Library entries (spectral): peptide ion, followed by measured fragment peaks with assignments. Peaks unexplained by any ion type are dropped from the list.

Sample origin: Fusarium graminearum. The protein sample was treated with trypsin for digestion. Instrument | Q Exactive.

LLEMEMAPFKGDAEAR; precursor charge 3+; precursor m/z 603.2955
175.120	86	y1
199.181	581	a2
215.140	68	internal-LE-CO
217.134	66	internal-PF-CO
227.176	228	b2
233.096	119	internal-EM-CO
243.081	84	internal-EM-H2O
243.135	88	internal-LE
245.129	75	internal-PF
246.157	179	y2
261.091	219	internal-EM
372.124	115	internal-EME-H2O
373.224	69	internal-PFK
373.694	64	y7^2
390.133	177	internal-EME
392.132	68	internal-MEM
446.237	186	y4
495.755	352	y9^2
531.273	160	y10^2
596.791	69	y11^2
618.285	270	y6
661.315	72	y12^2
661.815	75	y12^2 iso1
726.836	180	y13^2
746.381	195	y7
782.354	82	y14-H2O^2
791.358	236	y14^2
847.899	85	y15^2
893.443	135	y8
973.483	54	y9-NH3
990.504	999	y9
1061.542	210	y10
1192.577	146	y11
1321.620	64	y12
Confidence: very high, 99%

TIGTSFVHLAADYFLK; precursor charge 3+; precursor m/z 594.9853
129.103	68	y1-H2O
130.087	46	y1-NH3
136.076	58	imm Y
147.113	93	y1
187.145	999	a2
215.139	89	b2
235.109	30	internal-SF
251.151	43	internal-HL
260.197	82	y2
407.268	35	y3
539.292	82	y9^2
570.330	87	y4
685.354	32	y5
756.395	58	y6
784.910	108	y14^2
827.432	151	y7
940.516	122	y8
1077.575	181	y9
1176.636	43	y10
Confidence: very high, 99%

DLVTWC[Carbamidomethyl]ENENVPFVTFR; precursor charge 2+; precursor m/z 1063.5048
159.092	72	imm W
175.119	76	y1
201.124	262	a2
217.134	33	internal-PF-CO
229.119	269	b2
245.129	44	internal-PF
260.139	60	internal-TW-CO
288.133	57	internal-TW
322.188	60	y2
328.188	88	b3
344.196	43	internal-VPF
404.123	46	internal-C[Carbamidomethyl]EN
411.226	150	b4-H2O
423.235	242	y3
429.236	92	b4
522.306	61	y4
533.168	32	internal-C[Carbamidomethyl]ENE
597.302	107	b5-H2O
669.375	33	y5
749.396	40	y6-NH3
766.427	999	y6
865.502	112	y7
979.531	150	y8
1108.578	89	y9
1222.622	188	y10
1351.670	255	y11
1494.659	66	y12-NH3
1511.701	493	y12
1697.769	148	y13
1798.845	103	y14
Confidence: very high, 99%